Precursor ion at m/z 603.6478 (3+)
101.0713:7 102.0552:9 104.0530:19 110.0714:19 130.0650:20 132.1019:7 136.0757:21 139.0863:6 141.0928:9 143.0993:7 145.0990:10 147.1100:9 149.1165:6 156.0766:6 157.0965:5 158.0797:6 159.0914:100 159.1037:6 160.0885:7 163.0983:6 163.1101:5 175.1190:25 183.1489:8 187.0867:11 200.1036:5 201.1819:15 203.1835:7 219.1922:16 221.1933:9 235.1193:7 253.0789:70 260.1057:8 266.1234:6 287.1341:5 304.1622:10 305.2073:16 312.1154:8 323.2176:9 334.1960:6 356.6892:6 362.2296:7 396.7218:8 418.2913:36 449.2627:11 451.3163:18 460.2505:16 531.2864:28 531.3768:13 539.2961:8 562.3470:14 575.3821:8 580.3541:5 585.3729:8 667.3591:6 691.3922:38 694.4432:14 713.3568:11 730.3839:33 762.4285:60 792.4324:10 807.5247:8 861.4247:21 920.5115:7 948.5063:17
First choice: [iTRAQ8plex]-GSLEAWMQAAGVER - very strong, 99%
Mods: an iTRAQ 8-plex tag on the N-terminus
Monoisotopic mass: 1807.9194 Da
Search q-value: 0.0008
Peptide ends: one end was not made by the enzyme
Residues whose order the peaks leave open: Q8-A9, G11-V12
Ion assignments: 159.0914 imm W; 762.4285 b5; 691.3922 b4; 730.3839 y7; 531.2864 y5; 175.1190 y1; 861.4247 y8; 104.0530 imm M; 948.5063 b6; 460.2505 y4; 562.3470 b3; 713.3568 y7-NH3; 449.2627 b2; 304.1622 y2; 102.0552 imm E; 260.1057 internal MQ; 101.0713 imm Q; 362.2296 b1; 920.5115 a6; 356.6892 y7-H2O^2; 200.1036 internal QA; 287.1341 y2-NH3; 157.0965 internal GV

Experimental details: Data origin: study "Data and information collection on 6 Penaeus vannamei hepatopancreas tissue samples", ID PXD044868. The specimen is from Penaeus vannamei. The sample: material: hepatopancreas; treatment: white spot syndrome virus infection; time: 12 h post infection. Proteins were digested with trypsin. Spectra were acquired on Q Exactive HF.